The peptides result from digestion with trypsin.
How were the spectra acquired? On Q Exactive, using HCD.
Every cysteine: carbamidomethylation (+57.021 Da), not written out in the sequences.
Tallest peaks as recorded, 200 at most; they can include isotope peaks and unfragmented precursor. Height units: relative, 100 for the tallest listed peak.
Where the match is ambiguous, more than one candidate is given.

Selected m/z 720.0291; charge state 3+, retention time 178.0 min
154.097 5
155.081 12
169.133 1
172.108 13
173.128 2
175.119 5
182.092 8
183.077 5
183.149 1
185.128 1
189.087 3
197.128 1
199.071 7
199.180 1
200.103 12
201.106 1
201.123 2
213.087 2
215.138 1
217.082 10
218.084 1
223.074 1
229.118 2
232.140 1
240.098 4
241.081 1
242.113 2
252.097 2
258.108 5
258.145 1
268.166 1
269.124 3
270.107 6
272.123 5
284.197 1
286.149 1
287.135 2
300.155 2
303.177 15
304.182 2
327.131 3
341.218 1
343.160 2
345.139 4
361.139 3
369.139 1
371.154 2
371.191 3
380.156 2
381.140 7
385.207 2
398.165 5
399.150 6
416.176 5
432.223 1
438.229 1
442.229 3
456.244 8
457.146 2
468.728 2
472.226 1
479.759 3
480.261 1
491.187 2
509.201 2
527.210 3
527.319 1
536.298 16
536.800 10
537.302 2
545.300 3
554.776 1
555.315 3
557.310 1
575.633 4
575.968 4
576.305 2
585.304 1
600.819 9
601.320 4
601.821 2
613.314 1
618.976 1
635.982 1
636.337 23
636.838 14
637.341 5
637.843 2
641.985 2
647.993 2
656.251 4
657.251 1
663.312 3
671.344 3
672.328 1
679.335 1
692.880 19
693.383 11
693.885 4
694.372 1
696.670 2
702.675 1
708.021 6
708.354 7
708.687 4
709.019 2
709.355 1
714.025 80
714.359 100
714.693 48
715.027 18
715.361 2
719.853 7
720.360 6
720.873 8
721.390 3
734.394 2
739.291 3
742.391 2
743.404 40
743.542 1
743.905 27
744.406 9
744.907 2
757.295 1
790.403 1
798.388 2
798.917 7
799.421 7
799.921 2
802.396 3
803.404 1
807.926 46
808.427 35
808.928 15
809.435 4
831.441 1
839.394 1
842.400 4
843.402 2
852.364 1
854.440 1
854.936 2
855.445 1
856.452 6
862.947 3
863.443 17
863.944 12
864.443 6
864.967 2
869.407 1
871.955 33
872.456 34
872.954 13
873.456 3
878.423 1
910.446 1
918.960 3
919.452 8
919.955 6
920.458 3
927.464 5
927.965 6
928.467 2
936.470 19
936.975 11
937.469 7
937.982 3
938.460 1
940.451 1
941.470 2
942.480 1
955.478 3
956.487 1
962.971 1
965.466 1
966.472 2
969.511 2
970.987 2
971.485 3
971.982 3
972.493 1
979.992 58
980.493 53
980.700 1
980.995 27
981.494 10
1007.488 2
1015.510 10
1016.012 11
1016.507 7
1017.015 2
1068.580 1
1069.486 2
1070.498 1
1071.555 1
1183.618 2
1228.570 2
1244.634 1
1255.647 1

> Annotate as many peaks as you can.
172.108 a2 | 175.119 y1 | 182.092 b2-H2O | 183.077 b2-NH3 | 185.128 LA internal | 189.087 SE-CO internal | 197.128 TL-H2O internal | 199.071 SE-H2O internal | 200.103 b2 | 201.106 b2 iso1 | 215.138 TL internal | 217.082 SE internal | 218.084 SE internal iso1 | 240.098 EQ-H2O internal | 258.108 EQ internal | 269.124 b3-H2O | 270.107 b3-NH3 | 286.149 y2-NH3 | 287.135 b3 | 303.177 y2 | 304.182 y2 iso1 | 327.131 SEQ-H2O internal | 345.139 SEQ internal | 371.191 QEL internal | 398.165 b4-H2O | 399.150 b4-NH3 | 416.176 b4 | 432.223 y3 | 479.759 y7^2 | 480.261 y7^2 iso1 | 527.210 b5-NH3 | 536.298 y8^2 | 536.800 y8^2 iso1 | 537.302 y8^2 iso2 | 545.300 y4 | 600.819 y9^2 | 601.320 y9^2 iso1 | 601.821 y9^2 iso2 | 636.337 y10^2 | 636.838 y10^2 iso1 | 637.341 y10^2 iso2 | 637.843 y10^2 iso3 | 656.251 b6-NH3 | 657.251 b6-NH3 iso1 | 692.880 y11^2 | 693.383 y11^2 iso1 | 693.885 y11^2 iso2 | 714.025 p-H2O^3 | 714.359 p-H2O^3 iso1 | 714.693 p-H2O^3 iso2 | 715.027 p-H2O^3 iso3 | 734.394 y12-H2O^2 | 743.404 y12^2 | 743.905 y12^2 iso1 | 744.406 y12^2 iso2 | 744.907 y12^2 iso3 | 757.295 b7-NH3 | 798.388 b14-H2O^2 | 798.917 y13-H2O^2 | 799.421 y13-H2O^2 iso1 | 799.921 y13-H2O^2 iso2 | 807.926 y13^2 | 808.427 y13^2 iso1 | 808.928 y13^2 iso2 | 809.435 y13^2 iso3 | 854.936 b15-H2O^2 | 862.947 y14-H2O^2 | 863.443 y14-NH3^2 | 863.944 y14-NH3^2 iso1 | 864.443 y14-NH3^2 iso2 | 869.407 b8-H2O | 871.955 y14^2 | 872.456 y14^2 iso1 | 872.954 y14^2 iso2 | 873.456 y14^2 iso3 | 919.452 b16-H2O^2 | 919.955 b16-H2O^2 iso1 | 920.458 b16-H2O^2 iso2 | 927.464 y15-H2O^2 | 927.965 y15-NH3^2 | 928.467 y15-NH3^2 iso1 | 936.470 y15^2 | 936.975 y15^2 iso1 | 937.469 y15^2 iso2 | 970.987 y16-H2O^2 | 971.485 y16-NH3^2 | 971.982 y16-NH3^2 iso1 | 979.992 y16^2 | 980.493 y16^2 iso1 | 980.995 y16^2 iso2 | 981.494 y16^2 iso3 | 1015.510 y17^2 | 1016.012 y17^2 iso1 | 1016.507 y17^2 iso2 | 1017.015 y17^2 iso3 | 1069.486 b10-H2O | 1070.498 b10-H2O iso1

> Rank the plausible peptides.
QASEQETLAELRQELEQR
Est. probability: 99%
Close rivals: -